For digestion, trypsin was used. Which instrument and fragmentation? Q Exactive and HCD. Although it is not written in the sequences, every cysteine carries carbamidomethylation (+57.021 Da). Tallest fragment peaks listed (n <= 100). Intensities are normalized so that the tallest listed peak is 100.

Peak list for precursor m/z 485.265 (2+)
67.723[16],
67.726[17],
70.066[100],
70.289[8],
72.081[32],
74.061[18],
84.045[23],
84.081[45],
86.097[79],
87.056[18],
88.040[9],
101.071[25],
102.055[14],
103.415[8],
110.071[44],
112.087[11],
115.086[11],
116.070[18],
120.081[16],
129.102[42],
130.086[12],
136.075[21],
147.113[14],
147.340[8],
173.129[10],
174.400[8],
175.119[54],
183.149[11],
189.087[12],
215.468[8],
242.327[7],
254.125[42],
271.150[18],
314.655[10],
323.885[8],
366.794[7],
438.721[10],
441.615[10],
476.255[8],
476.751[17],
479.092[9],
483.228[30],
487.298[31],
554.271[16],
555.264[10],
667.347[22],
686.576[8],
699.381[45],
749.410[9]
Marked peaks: imm P (70.066), imm Q-NH3 (84.045), imm L/I (86.097), a1 (87.056), imm D (88.040), imm Q (101.071), imm R-NH3 (112.087), y1 (175.119), b2-NH3 (254.125), b2 (271.150), p-H2O 2+ (476.255), p-NH3 2+ (476.751), b4 (483.228), y4 (487.298), b5 (554.271), b6 (667.347), y6 (699.381)
Proposed peptide: NRPDALQR (prob. 0.95)
PTMs: none; Explained intensity: 53%; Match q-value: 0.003; Termini: one end was not made by the enzyme; Order taken from the database: N1-R2, P3-D4